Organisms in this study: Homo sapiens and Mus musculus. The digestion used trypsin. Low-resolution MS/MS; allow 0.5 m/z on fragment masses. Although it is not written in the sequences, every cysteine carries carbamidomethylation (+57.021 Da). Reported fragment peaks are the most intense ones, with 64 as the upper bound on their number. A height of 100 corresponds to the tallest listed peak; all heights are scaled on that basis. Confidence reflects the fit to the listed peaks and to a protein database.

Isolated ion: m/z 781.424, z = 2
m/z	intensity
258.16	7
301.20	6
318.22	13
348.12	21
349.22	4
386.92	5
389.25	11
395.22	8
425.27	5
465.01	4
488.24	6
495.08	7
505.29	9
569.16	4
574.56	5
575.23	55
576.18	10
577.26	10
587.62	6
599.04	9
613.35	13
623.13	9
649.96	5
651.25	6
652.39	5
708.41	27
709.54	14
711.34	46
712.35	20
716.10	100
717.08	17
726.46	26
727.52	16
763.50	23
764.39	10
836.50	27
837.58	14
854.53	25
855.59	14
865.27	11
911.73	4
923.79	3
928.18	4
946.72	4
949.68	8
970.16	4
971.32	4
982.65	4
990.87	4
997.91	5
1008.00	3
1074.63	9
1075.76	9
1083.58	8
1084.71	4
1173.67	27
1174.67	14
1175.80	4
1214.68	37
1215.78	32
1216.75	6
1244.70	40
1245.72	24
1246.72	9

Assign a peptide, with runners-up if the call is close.
FLSPPALQGYVAWL (high)

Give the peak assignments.
1244.70 is b12 | 1214.68 is y11 | 1215.78 is y11 M+1 | 1173.67 is b11 | 708.41 is y6 | 836.50 is y7 | 726.46 is b7 | 854.53 is b8 | 1245.72 is b12 M+1 | 348.12 is b3 | 1174.67 is b11 M+1 | 855.59 is b8 M+1 | 709.54 is y6 M+1 | 837.58 is y7 M+1 | 318.22 is y2 | 613.35 is b6 | 389.25 is y3 | 1074.63 is b10 | 949.68 is y8 | 651.25 is y5 | 488.24 is y4 | 301.20 is y2-NH3

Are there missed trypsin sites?
None were missed.